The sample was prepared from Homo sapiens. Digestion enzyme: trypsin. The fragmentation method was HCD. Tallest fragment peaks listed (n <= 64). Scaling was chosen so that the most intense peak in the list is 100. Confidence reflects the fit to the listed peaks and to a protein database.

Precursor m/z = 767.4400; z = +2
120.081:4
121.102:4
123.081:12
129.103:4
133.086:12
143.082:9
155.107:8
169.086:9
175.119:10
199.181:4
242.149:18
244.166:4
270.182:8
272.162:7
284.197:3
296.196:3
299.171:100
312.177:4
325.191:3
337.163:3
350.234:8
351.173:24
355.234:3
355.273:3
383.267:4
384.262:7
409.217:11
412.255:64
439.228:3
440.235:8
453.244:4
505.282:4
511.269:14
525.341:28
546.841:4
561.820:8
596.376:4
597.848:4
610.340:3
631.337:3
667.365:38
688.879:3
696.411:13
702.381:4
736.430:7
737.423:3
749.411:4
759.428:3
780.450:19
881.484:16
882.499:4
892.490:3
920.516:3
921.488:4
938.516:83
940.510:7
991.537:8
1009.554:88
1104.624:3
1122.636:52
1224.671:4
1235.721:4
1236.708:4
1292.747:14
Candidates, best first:
1. [Carbamyl]-VVGLLAGTLGVAQHR: 0.90
Modifications: carbamylation on the N-terminus
Elemental formula: C67H116N22O19
Mass error: -8.6 ppm
Explained intensity: 80%
Backbone bonds with an ion: 14 of 14
Protein's organism: Homo sapiens
Measured neutral mass: 1532.865 Da
Residues whose order the peaks leave open: none
Ions assigned:
120.081:4 = unknown
121.102:4 = unknown
123.081:12 = unknown
129.103:4 = unknown
133.086:12 = unknown
143.082:9 = b1
155.107:8 = unknown
169.086:9 = unknown
175.119:10 = y1
199.181:4 = unknown
242.149:18 = b2
244.166:4 = unknown
270.182:8 = internal VGL
272.162:7 = internal GTL
284.197:3 = internal GLL
296.196:3 = unknown
299.171:100 = b3
312.177:4 = y2
325.191:3 = unknown
337.163:3 = internal AQH
350.234:8 = unknown
351.173:24 = unknown
355.234:3 = internal GLLA
355.273:3 = unknown
383.267:4 = internal VGLL
384.262:7 = a4
409.217:11 = unknown
412.255:64 = b4
439.228:3 = unknown
440.235:8 = y3
453.244:4 = unknown
505.282:4 = y10++
511.269:14 = y4
525.341:28 = b5
546.841:4 = unknown
561.820:8 = y11++
596.376:4 = b6
597.848:4 = unknown
610.340:3 = y5
631.337:3 = unknown
667.365:38 = y6
688.879:3 = unknown
696.411:13 = y14++
702.381:4 = unknown
736.430:7 = b8-H2O
737.423:3 = unknown
749.411:4 = unknown
759.428:3 = unknown
780.450:19 = y7
881.484:16 = y8
882.499:4 = unknown
892.490:3 = unknown
920.516:3 = y9-H2O
921.488:4 = y9-NH3
938.516:83 = y9
940.510:7 = unknown
991.537:8 = y10-H2O
1009.554:88 = y10
1104.624:3 = y11-H2O
1122.636:52 = y11
1224.671:4 = unknown
1235.721:4 = y12
1236.708:4 = unknown
1292.747:14 = y13